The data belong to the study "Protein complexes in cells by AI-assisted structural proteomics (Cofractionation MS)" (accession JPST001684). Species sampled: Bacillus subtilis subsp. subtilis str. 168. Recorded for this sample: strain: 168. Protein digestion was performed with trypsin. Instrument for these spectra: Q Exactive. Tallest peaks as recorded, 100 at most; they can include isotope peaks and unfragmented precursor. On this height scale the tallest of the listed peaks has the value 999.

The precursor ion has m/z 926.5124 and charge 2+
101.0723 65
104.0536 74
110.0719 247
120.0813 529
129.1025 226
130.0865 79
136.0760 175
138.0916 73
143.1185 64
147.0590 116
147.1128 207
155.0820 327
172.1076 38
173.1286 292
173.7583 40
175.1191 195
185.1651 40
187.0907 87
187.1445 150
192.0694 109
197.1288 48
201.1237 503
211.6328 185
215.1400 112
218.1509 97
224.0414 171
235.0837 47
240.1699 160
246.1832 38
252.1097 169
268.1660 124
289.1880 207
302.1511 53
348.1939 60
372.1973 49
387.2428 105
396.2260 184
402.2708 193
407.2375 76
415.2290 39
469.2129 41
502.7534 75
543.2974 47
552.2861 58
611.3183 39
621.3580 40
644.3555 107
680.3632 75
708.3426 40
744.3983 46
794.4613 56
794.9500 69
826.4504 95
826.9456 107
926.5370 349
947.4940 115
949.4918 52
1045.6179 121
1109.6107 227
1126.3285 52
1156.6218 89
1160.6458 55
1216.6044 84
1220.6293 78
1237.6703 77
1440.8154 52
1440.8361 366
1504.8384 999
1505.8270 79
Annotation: y1 +K at 147.1128, y2 +A at 218.1509, y3 +A at 289.1880, y4 +I at 402.2708, y11 at 1109.6107, y12 +Q at 1237.6703, y15 +PGI at 1504.8384, y16(2+) +F at 826.4504, b2 +SI at 201.1237, b3 +F at 348.1939, y1-H2O at 129.1025, y1-NH3 at 130.0865, y11-CH4SO at 1045.6179, y12-NH3 at 1220.6293, y15-CH4SO at 1440.8361, y15-NH3(2+) at 744.3983, a2 at 173.1286, int PG at 155.0820, int PGI at 268.1660, int FPG at 302.1511, int PGIQ at 396.2260, imm. Q at 101.0723, imm. M at 104.0536, imm. H at 110.0719, imm. F at 120.0813, y16(2+)+i at 826.9456
Rank 1: SIFPGIQGGPLM(+15.99)HVIAAK
Conf.: fairly confident
Next best: none in contention
Chemical formula: C85H138N22O22S | Monoisotopic mass: 1851.0077 Da | Bond coverage: 8 of 17 | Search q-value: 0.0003 | Protein: Serine hydroxymethyltransferase (glyA, P39148) | Position in protein: 249-266 | Protein's organism: Bacillus subtilis | Neutral mass: 1851.010 Da | Order taken from the database: S1-I2, P4-I6, G8-V14